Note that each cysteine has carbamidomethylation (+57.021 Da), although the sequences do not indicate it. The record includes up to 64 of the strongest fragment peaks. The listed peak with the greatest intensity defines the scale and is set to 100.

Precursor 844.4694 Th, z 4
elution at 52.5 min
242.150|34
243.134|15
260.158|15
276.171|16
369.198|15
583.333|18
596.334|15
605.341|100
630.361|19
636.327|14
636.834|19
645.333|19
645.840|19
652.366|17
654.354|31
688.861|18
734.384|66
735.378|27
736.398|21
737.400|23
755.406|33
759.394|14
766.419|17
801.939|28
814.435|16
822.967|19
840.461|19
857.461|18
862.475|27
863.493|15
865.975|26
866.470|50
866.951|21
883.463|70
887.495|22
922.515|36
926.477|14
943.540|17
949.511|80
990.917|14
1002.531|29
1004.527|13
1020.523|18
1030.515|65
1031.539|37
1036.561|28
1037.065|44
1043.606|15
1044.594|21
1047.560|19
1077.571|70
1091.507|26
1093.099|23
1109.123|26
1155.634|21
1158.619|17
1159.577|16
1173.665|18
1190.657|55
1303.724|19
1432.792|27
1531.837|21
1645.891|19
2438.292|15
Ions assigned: 605.341 [y5+] | 734.384 [y6+] | 862.475 [y7+] | 949.511 [y8+] | 1077.571 [y9+] | 1190.657 [y10+] | 1303.724 [y11+] | 652.366 [y11++] | 1432.792 [y12+] | 1531.837 [y13+] | 766.419 [y13++] | 822.967 [y14++] | 943.540 [y16++] | 1043.606 [y18++] | 1109.123 [y19++] | 654.354 [b6+] | 755.406 [b7+] | 883.463 [b8+] | 1030.515 [b9+] | 1158.619 [b10+] | 645.333 [b11++] | 688.861 [b12++] | 801.939 [b14++] | 865.975 [b15++] | 922.515 [b16++] | 1036.561 [b18++] | 1093.099 [b19++] | 737.400 [b7-H2O+] | 369.198 [b7-H2O++] | 636.327 [b11-H2O++] | 636.834 [b11-NH3++] | 736.398 [b13-H2O++] | 857.461 [b15-NH3++] | 1002.531 [a9+] | 242.150 [LQ internal] | 243.134 [EI internal] | 276.171 [FK internal] | 645.840 [b11++ iso1] | 866.470 [b15++ iso1] | 1037.065 [b18++ iso1]
Match: RPETVATQFKMSLLQLVEILQSKEPAYVR
Probability: 99%
Lower-ranked matches: n/a
PTMs: none
Molecular formula: C152H252N40O44S
Theoretical neutral mass: 3373.8432 Da
Share of listed intensity explained: 74%
Cleavages seen: 19 of 28
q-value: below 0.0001
Protein: Unconventional myosin-Ic (MYO1C, O00159)
Taxon: Homo sapiens

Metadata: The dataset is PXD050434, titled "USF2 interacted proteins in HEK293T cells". Organism: Homo sapiens. Conditions of this sample: strain: HEK293T; material: cells; genotype: overexpression of GFP-USF2; treatment: GFP-Trap pull-down (bait GFP-USF2); extract: GFP-Trap eluate. Peptides were produced with trypsin as the protease. Run on Orbitrap Exploris 240, fragmented with HCD.